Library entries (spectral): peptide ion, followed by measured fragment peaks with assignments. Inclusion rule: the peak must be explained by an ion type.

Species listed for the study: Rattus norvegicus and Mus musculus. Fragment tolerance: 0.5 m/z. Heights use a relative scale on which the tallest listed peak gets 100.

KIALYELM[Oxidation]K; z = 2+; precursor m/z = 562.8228
242.16; 8 "b2+"
294.21; 4 "y2+"
296.10; 4 "b3-NH3+"
313.35; 4 "b3+"
407.18; 13 "y3+"
426.24; 12 "b4+"
427.36; 2 "b4+ iso1"
536.22; 14 "y4+"
537.21; 3 "y4+ iso1"
589.34; 4 "b5+"
699.34; 34 "y5+"
718.38; 13 "b6+"
719.42; 4 "b6+ iso1"
812.43; 20 "y6+"
831.49; 5 "b7+"
883.51; 100 "y7+"
884.49; 45 "y7+ iso1"
996.55; 60 "y8+"
997.53; 34 "y8+ iso1"
Probability correct: 0.99

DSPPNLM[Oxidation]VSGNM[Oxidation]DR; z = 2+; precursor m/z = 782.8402
282.05; 50 "b3-H2O+"
437.15; 41 "y3+"
633.30; 67 "y11++"
681.88; 100 "y12++"
695.44; 96 "y6+"
794.25; 62 "y7+"
1168.32; 44 "y10+"
1265.33; 47 "y11+"
1266.46; 27 "y11+ iso1"
Probability correct: 0.99